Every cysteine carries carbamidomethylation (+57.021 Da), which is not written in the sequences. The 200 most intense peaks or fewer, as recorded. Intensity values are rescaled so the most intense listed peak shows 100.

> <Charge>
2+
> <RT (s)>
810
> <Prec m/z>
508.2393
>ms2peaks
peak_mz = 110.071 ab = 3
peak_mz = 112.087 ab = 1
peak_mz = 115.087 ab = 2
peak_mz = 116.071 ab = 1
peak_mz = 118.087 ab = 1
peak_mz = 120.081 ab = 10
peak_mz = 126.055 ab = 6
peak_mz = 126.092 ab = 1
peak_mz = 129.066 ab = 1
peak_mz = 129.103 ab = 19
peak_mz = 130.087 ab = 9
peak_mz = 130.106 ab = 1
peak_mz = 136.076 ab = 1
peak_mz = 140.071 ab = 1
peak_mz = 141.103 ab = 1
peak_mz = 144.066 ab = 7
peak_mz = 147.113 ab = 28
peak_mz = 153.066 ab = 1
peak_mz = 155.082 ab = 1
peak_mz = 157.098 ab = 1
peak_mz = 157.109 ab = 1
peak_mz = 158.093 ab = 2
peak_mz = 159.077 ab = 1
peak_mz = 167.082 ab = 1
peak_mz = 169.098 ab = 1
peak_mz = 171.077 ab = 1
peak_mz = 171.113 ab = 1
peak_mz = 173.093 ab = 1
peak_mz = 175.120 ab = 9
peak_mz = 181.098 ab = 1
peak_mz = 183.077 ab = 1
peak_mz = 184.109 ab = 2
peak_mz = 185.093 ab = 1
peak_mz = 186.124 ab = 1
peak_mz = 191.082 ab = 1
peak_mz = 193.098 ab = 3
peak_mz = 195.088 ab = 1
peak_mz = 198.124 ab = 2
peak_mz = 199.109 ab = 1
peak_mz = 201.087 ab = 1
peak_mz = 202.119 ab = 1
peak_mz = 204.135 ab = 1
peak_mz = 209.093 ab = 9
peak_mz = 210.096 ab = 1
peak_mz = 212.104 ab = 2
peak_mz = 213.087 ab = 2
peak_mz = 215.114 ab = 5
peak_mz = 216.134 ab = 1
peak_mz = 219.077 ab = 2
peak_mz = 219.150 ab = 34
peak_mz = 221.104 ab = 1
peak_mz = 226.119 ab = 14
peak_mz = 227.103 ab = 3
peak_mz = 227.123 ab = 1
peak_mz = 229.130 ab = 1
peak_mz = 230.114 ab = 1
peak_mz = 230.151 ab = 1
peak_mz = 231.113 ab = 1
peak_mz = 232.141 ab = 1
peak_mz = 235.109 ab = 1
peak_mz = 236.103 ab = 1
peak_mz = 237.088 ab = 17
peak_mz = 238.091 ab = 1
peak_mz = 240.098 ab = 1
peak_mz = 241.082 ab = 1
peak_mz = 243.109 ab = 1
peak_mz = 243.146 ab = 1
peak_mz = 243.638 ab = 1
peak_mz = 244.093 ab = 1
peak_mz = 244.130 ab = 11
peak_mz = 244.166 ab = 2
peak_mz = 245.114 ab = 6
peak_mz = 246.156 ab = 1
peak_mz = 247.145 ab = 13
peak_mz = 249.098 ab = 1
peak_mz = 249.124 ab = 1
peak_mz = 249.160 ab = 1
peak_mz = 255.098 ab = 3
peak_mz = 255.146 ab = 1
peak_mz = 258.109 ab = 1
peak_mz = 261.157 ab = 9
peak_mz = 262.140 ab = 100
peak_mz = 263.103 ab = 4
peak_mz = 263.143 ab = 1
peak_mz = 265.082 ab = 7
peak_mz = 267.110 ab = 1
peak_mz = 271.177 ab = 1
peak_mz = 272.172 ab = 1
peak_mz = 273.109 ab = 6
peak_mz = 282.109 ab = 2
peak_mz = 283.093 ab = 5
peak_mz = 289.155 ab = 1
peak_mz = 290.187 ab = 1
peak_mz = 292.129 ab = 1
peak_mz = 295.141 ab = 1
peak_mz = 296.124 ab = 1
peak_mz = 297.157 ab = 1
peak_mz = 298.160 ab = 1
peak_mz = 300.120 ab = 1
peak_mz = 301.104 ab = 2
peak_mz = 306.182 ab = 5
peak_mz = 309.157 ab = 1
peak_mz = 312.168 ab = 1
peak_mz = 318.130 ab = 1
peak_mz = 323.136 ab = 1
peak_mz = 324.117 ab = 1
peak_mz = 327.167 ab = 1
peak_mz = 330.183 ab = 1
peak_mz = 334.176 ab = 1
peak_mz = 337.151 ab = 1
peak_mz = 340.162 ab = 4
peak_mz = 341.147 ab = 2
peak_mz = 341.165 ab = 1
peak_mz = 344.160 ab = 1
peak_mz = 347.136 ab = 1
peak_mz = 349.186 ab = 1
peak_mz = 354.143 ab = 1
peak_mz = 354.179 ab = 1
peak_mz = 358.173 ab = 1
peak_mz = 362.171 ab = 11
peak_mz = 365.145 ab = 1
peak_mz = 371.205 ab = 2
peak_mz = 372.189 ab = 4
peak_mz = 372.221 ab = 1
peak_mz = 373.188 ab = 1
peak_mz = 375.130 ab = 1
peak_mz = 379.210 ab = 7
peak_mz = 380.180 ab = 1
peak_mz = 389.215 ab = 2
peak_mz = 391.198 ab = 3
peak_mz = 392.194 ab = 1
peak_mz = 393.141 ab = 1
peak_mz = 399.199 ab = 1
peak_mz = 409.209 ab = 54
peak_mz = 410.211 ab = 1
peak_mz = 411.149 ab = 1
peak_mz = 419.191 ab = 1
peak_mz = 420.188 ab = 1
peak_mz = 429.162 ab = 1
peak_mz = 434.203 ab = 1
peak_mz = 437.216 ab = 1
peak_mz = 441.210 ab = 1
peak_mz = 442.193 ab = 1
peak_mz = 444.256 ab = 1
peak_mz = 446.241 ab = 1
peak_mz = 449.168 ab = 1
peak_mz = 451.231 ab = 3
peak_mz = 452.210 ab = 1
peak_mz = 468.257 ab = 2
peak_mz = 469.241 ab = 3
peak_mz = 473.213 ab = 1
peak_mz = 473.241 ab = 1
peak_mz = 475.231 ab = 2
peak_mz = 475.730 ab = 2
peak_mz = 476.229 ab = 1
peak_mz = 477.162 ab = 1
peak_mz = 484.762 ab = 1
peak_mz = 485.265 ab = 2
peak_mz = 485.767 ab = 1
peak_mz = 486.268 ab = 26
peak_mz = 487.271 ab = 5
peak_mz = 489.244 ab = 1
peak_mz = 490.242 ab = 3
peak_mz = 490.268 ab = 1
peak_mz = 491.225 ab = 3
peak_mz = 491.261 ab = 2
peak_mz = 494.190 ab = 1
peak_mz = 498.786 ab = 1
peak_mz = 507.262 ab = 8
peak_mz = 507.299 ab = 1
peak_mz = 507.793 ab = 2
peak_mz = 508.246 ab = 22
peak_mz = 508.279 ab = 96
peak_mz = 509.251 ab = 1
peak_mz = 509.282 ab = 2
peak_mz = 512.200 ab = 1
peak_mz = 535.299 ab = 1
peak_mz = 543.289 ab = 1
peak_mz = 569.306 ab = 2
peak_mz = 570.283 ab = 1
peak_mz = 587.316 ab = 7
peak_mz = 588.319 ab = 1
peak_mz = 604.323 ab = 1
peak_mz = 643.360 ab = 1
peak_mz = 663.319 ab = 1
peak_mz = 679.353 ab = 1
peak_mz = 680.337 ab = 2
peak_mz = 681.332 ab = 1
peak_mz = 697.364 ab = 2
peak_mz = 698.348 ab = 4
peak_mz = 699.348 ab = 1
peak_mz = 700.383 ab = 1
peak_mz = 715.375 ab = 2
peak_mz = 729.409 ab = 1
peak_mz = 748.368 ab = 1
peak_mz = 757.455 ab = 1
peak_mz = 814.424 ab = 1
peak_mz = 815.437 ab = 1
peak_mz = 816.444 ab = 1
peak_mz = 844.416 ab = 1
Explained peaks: [(147.113, "y1 +K"), (261.157, "y2 +N"), (389.215, "y3 +Q"), (486.268, "y4 +P"), (243.638, "y4++"), (587.316, "y5 +T"), (715.375, "y6 +Q"), (844.416, "y7 +E"), (301.104, "b2 +(ac)-EE"), (429.162, "b3 +Q"), (129.103, "y1-H2O"), (130.087, "y1-NH3"), (243.146, "y2-H2O"), (244.130, "y2-NH3"), (371.205, "y3-H2O"), (372.189, "y3-NH3"), (468.257, "y4-H2O"), (469.241, "y4-NH3"), (569.306, "y5-H2O"), (570.283, "y5-NH3"), (697.364, "y6-H2O"), (698.348, "y6-NH3"), (349.186, "y6-H2O++"), (283.093, "b2-H2O"), (411.149, "b3-H2O"), (512.200, "b4-H2O"), (144.066, "a1"), (273.109, "a2"), (309.157, "int QTP-H2O"), (327.167, "int QTP"), (340.162, "int PQN"), (441.210, "int TPQN"), (130.106, "y1-H2O iso1"), (341.165, "int PQN iso1"), (373.188, "y3-NH3 iso1"), (487.271, "y4 iso1"), (588.319, "y5 iso1"), (699.348, "y6-NH3 iso1")]
Possible peptides:
- (ac)-EEQTPQNK | 99%
Chemical formula: C41H66N12O18 | Monoisotopic mass: 1014.4618 Da | Matched intensity: 23% | From protein: L-lactate dehydrogenase A chain (LDHA, P00338) | Protein positions: 15-22 | Residues the ladder does not order: none

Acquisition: The sample derives from Homo sapiens. Sample conditions: clinical group: histologically normal; time: adult; material: retina; extract: SDS-PAGE gel protein fractionation; method: gel fractionation, LTQ Orbitrap Elite; fraction: 17. Digestion was done with trypsin. Fragment ions were generated by HCD.